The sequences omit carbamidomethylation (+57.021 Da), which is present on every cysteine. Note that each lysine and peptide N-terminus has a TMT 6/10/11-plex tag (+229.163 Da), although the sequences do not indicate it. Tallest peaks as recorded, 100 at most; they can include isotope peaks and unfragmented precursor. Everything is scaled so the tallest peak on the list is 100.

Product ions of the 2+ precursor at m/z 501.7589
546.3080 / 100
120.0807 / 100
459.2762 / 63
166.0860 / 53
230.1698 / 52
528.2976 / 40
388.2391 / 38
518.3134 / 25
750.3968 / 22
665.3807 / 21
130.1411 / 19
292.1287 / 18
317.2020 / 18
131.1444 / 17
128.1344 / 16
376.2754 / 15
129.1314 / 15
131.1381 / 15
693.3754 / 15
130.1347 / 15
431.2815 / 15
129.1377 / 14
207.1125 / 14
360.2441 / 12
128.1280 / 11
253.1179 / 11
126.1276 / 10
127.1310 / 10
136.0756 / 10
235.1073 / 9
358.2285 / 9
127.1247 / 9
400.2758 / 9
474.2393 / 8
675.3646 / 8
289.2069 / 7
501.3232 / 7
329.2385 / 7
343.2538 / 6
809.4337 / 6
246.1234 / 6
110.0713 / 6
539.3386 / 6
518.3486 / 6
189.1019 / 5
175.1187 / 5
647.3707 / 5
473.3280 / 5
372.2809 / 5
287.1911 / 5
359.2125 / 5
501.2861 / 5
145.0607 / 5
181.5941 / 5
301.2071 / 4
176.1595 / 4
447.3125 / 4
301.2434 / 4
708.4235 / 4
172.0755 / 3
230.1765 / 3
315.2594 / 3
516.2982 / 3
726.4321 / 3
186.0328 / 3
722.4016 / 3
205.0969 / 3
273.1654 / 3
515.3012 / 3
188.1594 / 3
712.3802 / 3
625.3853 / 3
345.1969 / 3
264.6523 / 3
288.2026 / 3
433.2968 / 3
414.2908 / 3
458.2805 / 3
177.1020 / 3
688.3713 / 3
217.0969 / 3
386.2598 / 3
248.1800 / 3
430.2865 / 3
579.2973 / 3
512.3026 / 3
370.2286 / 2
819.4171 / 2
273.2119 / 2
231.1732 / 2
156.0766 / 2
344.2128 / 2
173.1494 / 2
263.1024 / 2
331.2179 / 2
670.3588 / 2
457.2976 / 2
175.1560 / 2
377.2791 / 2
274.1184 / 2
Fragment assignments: 166.0860 y1 +F, 253.1179 y2 +S, 317.2020 b1 +S, 388.2391 b2 +A, 459.2762 b3 +A, 546.3080 b4 +S, 693.3754 b5 +F, 750.3968 b6 +G, 235.1073 y2-H2O, 292.1287 y3-H2O, 370.2286 b2-H2O, 528.2976 b4-H2O, 675.3646 b5-H2O, 819.4171 b7-H2O, 289.2069 a1, 360.2441 a2, 431.2815 a3, 518.3134 a4, 665.3807 a5, 722.4016 a6, 145.0607 int. GS, 177.1020 int. FG-CO, 205.0969 int. FG, 120.0807 imm. F, 230.1698 cleaved tag, 126.1276 reporter, 127.1247 reporter, 127.1310 reporter, 128.1280 reporter, 128.1344 reporter, 129.1314 reporter, 129.1377 reporter, 130.1347 reporter, 130.1411 reporter, 131.1381 reporter, 131.1444 reporter, 231.1732 cleaved tag isotope
Best candidate: SAASFGSF 0.99
PTMs: only the fixed ones | Molecular formula: C43[13C]4H68N9[15N]O14 | Calculated mass: 1001.5021 Da | Mass error: +1.1 ppm | Bonds covered: 7 of 7 | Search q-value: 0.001

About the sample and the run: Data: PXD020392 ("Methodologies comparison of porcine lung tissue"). This sample is of Sus scrofa domesticus origin. Sample details: material: lung tissue; tmt mix: control and hydrogen sulfide inhalation lung samples; fraction: fraction 4. Peptides were produced with trypsin as the protease. For these measurements the instrument was Orbitrap Fusion Lumos and fragmentation was done by HCD.